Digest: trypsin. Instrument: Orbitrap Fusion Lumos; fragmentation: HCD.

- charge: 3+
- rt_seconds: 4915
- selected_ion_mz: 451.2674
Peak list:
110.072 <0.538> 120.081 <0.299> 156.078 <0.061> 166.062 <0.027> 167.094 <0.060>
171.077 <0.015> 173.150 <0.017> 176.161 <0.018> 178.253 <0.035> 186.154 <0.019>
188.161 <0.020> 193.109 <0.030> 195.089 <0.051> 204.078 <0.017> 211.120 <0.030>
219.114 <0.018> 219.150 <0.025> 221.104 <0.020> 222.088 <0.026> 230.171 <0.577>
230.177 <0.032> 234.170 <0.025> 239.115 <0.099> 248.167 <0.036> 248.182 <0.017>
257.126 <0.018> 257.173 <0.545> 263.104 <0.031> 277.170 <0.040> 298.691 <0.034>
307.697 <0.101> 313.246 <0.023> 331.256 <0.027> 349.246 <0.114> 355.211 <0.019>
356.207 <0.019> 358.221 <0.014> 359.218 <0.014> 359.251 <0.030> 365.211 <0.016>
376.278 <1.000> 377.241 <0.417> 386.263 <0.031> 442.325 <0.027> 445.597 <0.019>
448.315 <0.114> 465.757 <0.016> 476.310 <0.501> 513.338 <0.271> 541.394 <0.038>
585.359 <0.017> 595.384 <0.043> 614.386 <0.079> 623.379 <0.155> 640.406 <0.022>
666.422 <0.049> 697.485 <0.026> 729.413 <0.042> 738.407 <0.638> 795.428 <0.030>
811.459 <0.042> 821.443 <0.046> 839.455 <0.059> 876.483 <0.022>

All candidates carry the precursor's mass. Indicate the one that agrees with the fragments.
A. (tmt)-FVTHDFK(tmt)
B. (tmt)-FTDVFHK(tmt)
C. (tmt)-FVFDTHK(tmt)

Answer: C
Compare the matched b and y ions: 4 for A, 5 for B and 13 for C.

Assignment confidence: secure
Peaks accounted for: 376.28 y1+ | 738.41 b4+ | 230.17 whole tag | 257.17 y2++ | 110.07 immonium H | 476.31 b2+ | 377.24 b1+ | 120.08 immonium F | 513.34 y2+ | 623.38 b3+ | 448.32 a2+ | 349.25 a1+ | 307.70 y3++ | 239.12 int. TH | 614.39 y3+ | 839.46 b5+ | 821.44 b5-H2O+ | 595.38 a3+ | 729.41 y4+ | 811.46 a5+ | 298.69 y3-H2O++ | 263.10 int. FD | 359.25 y1-NH3+ | 211.12 int. TH-CO | 876.48 y5+ | 221.10 int. TH-H2O | 356.21 y4-H2O++ | 365.21 y4++